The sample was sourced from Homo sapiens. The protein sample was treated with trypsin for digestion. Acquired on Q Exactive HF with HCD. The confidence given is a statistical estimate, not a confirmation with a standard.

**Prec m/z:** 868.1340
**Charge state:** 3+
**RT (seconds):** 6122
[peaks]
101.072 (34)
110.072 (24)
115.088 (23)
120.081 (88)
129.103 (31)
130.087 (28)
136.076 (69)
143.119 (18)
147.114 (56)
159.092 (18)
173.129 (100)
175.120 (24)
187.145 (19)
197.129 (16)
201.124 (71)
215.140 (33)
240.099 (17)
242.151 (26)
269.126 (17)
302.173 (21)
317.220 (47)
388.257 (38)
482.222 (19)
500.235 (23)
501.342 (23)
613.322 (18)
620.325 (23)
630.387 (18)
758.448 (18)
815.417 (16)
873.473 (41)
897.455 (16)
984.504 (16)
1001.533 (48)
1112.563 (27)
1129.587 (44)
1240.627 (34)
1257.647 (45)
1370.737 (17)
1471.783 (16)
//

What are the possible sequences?
1) SLTSELTTLNATIQQQDQELAGLK 99%

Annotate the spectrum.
[(101.072, "Q immonium"), (129.103, "y1-H2O"), (130.087, "y1-NH3"), (147.114, "y1"), (173.129, "a2"), (187.145, "internal LT-CO"), (197.129, "internal LT-H2O"), (201.124, "b2"), (215.140, "internal LT"), (242.151, "internal IQ"), (302.173, "b3"), (317.220, "y3"), (388.257, "y4"), (500.235, "b5-H2O"), (501.342, "y5"), (613.322, "b6-H2O"), (620.325, "y11-H2O++"), (630.387, "y6"), (758.448, "y7"), (815.417, "b8-H2O"), (873.473, "y8"), (984.504, "y9-NH3"), (1001.533, "y9"), (1112.563, "y10-NH3"), (1129.587, "y10"), (1240.627, "y11-NH3"), (1257.647, "y11"), (1370.737, "y12"), (1471.783, "y13")]

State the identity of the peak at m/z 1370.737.
The ion at m/z 1370.737 is y12, corresponding to the last 12 residues (IQQQDQELAGLK), charge 1+.